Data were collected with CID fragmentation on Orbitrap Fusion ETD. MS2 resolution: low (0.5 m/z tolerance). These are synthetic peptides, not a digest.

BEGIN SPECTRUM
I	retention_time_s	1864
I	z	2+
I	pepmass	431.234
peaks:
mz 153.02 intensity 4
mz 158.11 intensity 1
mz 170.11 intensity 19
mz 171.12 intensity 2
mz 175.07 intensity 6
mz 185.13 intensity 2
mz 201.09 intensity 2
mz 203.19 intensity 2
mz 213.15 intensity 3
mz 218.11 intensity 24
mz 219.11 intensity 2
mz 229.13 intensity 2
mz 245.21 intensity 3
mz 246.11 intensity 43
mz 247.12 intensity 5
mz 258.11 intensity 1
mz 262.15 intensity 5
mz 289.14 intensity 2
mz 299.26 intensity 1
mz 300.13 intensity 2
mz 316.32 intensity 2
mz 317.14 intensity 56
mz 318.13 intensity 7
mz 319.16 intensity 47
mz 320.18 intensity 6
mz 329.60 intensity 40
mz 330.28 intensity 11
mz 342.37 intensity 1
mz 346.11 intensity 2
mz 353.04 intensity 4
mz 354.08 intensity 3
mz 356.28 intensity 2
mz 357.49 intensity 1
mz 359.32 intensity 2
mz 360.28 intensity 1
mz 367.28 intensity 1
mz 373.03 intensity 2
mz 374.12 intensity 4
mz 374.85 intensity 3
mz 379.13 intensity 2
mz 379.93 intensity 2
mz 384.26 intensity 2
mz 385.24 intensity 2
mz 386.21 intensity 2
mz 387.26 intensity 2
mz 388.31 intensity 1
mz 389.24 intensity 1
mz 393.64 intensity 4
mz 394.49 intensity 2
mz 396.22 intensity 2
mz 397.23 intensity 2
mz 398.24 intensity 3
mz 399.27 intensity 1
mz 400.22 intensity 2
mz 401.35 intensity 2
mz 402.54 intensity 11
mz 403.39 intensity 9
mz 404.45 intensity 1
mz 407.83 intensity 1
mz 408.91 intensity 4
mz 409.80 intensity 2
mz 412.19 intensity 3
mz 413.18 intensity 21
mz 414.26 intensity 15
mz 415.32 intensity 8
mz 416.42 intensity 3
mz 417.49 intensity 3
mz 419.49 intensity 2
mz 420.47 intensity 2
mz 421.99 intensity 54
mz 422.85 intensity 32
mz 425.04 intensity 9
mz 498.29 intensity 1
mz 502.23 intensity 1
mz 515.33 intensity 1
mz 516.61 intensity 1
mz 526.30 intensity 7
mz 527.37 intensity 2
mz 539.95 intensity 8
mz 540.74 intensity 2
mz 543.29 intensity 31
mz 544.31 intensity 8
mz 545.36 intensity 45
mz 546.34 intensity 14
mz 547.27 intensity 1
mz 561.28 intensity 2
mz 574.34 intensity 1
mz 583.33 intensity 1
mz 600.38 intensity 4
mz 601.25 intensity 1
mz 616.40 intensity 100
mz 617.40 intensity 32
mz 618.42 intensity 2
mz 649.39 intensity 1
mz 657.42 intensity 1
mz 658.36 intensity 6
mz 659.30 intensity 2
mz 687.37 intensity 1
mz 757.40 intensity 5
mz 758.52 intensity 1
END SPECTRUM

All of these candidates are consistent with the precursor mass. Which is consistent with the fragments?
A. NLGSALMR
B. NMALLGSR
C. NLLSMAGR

Answer: B (NMALLGSR). Counting the matched b and y ions gives 7 for A, 11 for B and 4 for C.

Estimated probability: 98%
Explained peaks: 175.07 (y1), 218.11 (a2), 229.13 (b2-17), 245.21 (y2-17), 246.11 (b2), 262.15 (y2), 289.14 (a3), 317.14 (b3), 319.16 (y3), 412.19 (b4-18), 413.18 (b4-17), 421.99 (precursor-18(2+)), 526.30 (b5-17), 543.29 (b5), 544.31 (b5+i), 545.36 (y5), 546.34 (y5+i), 600.38 (b6), 601.25 (b6+i), 616.40 (y6), 617.40 (y6+i)